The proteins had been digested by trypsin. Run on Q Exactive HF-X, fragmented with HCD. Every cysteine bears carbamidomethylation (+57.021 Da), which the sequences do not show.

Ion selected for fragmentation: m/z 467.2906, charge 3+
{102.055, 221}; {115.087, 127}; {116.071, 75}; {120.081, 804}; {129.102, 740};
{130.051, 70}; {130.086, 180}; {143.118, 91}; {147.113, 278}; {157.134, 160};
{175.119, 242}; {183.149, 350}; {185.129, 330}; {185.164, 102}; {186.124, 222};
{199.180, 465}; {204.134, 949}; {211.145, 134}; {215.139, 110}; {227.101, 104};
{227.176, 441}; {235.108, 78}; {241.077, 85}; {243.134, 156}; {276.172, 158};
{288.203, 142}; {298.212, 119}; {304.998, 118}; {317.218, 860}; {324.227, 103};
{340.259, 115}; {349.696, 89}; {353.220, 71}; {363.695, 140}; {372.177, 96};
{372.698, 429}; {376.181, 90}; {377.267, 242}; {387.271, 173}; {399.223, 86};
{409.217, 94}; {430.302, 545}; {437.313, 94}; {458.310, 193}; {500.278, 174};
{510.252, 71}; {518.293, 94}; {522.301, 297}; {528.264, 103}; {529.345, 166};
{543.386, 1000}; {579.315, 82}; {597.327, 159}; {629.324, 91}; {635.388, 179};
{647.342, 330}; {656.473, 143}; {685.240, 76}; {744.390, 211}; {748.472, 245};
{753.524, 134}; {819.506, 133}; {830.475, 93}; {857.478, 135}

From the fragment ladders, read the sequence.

Precursor neutral mass is 1398.850 Da (m/z 467.2906, charge state 3+).

y ladder (C-terminus first), start = water + proton (19.018):
y1 147.113: +128.095 = K
y2 204.134: +57.021 = G
y3 317.218: +113.084 = L/I
y4 430.302: +113.084 = L/I
y5 543.386: +113.084 = L/I
y6 656.473: +113.087 = L/I
y7 753.524: +97.051 = P
Delta (MH+ - last y): 646.33 = a gap of unknown composition

The b ions, taken from the N-terminus, build up from a proton (1.007):
b2 276.172: +275.165 = tentatively F + K, order unknown
b4 518.293: +242.121 = tentatively E + L/I, or K + N, or N + Q, order unknown
b5 647.342: +129.049 = E
b6 744.390: +97.048 = P
b7 857.478: +113.088 = L/I

Reading, N- to C-terminus: [275.165][242.121]EPLLLLGK (unresolved stretches are given as masses). I and L are not distinguished.

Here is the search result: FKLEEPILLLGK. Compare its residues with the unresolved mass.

Gap 275.165 -> FK (275.163)
Gap 242.121 -> LE (242.127)
Its calculated mass is 1398.849 Da, and the precursor gives 1398.850.

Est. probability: 0.99
Fragment annotation: 102.055 imm E | 120.081 imm F | 129.102 y1-H2O | 130.086 y1-NH3 | 147.113 y1 | 183.149 int PI-CO | 186.124 b3-H2O++ | 199.180 int IL-CO | 204.134 y2 | 211.145 int PI | 215.139 int LE-CO | 227.101 int EP | 227.176 int IL | 243.134 int LE | 276.172 b2 | 317.218 y3 | 324.227 int PIL | 340.259 int ILL | 363.695 b6-H2O++ | 372.177 int LEE | 372.698 b6++ | 377.267 y7++ | 430.302 y4 | 437.313 int PILL | 500.278 b4-H2O | 518.293 b4 | 543.386 y5 | 629.324 b5-H2O | 647.342 b5 | 656.473 y6 | 744.390 b6 | 753.524 y7 | 857.478 b7